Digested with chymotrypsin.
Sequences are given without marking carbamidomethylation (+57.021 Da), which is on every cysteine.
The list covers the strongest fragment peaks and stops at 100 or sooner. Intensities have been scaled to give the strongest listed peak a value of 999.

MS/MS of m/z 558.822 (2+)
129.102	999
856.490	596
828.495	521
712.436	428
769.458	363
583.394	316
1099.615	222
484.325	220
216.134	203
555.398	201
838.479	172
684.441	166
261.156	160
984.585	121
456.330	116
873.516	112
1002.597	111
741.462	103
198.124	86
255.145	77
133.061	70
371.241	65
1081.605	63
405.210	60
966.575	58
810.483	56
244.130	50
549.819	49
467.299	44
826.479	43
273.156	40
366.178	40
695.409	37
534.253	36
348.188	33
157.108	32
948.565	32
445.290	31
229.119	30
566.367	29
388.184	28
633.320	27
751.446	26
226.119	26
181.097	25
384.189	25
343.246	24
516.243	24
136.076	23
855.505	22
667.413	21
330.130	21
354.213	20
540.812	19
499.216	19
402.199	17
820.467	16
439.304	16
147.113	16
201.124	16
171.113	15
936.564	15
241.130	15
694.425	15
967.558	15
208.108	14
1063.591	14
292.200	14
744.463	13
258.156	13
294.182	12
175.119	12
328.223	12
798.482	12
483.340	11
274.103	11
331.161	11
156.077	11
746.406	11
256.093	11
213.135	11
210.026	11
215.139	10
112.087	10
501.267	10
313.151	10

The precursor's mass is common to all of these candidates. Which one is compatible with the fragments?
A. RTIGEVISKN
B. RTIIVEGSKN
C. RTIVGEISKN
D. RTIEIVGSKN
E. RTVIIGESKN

B, peptide RTIIVEGSKN. How many b and y ions does each candidate match? 9 for A, 16 for B, 9 for C, 11 for D and 10 for E.

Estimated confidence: confident, 99%
Peak labels: b8 = 856.490; a8 = 828.495; b6 = 712.436; b7 = 769.458; b5 = 583.394; b4 = 484.325; internal-SK = 216.134; a5 = 555.398; b8-H2O = 838.479; a6 = 684.441; y2 = 261.156; b9 = 984.585; a4 = 456.330; a7 = 741.462; internal-SK-H2O = 198.124; internal-GSK-H2O = 255.145; y1 = 133.061; b3 = 371.241; y4 = 405.210; b9-H2O = 966.575; y2-NH3 = 244.130; prec-H2O++ = 549.819; b4-NH3 = 467.299; internal-GSK = 273.156; b6-NH3 = 695.409; y5 = 534.253; y3 = 348.188; internal-VE = 229.119; b5-NH3 = 566.367; y4-NH3 = 388.184; y6 = 633.320; b7-H2O = 751.446; a3 = 343.246; y5-H2O = 516.243; b3-NH3 = 354.213; internal-EGSK = 402.199; internal-VE-CO = 201.124; b2-NH3 = 241.130; b6-H2O = 694.425; b9-NH3 = 967.558; b5++ = 292.200; b2 = 258.156; internal-TII = 328.223; internal-EGS = 274.103; y3-NH3 = 331.161; y7 = 746.406; internal-EGS-H2O = 256.093; internal-TI = 215.139; imm. R-NH3 = 112.087